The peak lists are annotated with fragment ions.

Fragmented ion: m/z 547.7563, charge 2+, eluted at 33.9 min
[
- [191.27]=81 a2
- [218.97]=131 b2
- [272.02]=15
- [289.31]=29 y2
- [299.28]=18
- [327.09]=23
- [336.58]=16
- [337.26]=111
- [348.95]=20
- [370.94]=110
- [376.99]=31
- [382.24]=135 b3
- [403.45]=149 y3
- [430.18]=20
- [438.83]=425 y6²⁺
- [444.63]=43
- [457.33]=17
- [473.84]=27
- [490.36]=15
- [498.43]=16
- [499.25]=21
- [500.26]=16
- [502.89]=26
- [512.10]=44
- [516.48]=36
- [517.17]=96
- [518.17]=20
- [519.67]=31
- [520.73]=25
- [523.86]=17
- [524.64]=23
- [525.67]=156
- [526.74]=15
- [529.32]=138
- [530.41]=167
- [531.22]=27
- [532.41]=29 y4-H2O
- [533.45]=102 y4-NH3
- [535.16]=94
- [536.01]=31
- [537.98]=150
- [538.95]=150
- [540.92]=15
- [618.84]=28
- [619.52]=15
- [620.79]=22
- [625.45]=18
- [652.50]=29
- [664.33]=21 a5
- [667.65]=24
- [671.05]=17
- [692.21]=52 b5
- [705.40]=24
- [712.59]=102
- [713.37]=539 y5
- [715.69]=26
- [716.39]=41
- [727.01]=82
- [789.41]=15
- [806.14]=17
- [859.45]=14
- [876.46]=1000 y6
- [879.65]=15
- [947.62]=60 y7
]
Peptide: FAYYFNNR (secure)
PTMs: none
Theoretical neutral mass: 1093.4981 Da
Intensity explained: 55%
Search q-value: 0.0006
Measured neutral mass: 1093.498 Da

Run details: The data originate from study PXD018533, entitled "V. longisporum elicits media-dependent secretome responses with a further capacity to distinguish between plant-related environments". The origin of the sample is Verticillium longisporum. Sample details: strain: Vl43; material: culture supernatant (exoproteome); medium: simulated xylem medium; time: 4 days in test medium after 4 days pre-culture. The protease used was trypsin. Which instrument and fragmentation? LTQ Orbitrap Velos and CID. Fragment masses are of low resolution, good to about 0.5 m/z.